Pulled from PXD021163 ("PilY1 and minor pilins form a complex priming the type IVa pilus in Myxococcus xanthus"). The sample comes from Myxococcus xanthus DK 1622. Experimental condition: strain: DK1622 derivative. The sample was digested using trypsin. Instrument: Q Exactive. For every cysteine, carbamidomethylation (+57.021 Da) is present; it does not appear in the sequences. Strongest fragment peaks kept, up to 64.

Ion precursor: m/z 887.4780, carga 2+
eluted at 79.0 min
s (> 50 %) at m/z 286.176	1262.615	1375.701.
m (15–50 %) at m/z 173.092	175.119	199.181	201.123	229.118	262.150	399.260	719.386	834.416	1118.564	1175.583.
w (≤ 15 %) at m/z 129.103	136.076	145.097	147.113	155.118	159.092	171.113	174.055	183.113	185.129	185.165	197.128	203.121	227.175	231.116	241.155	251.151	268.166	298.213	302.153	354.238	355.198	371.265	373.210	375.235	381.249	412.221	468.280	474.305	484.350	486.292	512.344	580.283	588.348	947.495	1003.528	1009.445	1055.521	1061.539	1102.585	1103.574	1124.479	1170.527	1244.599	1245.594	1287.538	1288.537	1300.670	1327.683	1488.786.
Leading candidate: TAIILSGGNIDMNVISR
Conf.: near certain, 99%
Not ruled out: none
Formula: C75H132N22O25S
Mass error: -2.3 ppm
Matched intensity: 76%
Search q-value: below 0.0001
Taxon: Myxococcus xanthus
Fragment assignments:
a2 145.097
b2 173.092
y1 175.119
int(LS-H2O) 183.113
int(AI) 185.129
int(II-CO) 199.181
int(LS) 201.123
int(II) 227.175
int(ID) 229.118
y2 262.150
b3-H2O 268.166
b3 286.176
int(AII) 298.213
a4 371.265
y3 375.235
b4-H2O 381.249
b4 399.260
y4 474.305
a5 484.350
b5 512.344
y5 588.348
y6 719.386
y7 834.416
y8 947.495
y9 1061.539
y10 1118.564
y11 1175.583
y12-H2O 1244.599
y12-NH3 1245.594
y12 1262.615
y13 1375.701
y14 1488.786
Looks chimeric with: VMAWYDNEWGFSNR (2+, m/z 887.88): b2 231.116, b3 302.153, y5 580.283, y8 1009.445, y9 1124.479, y10 1287.538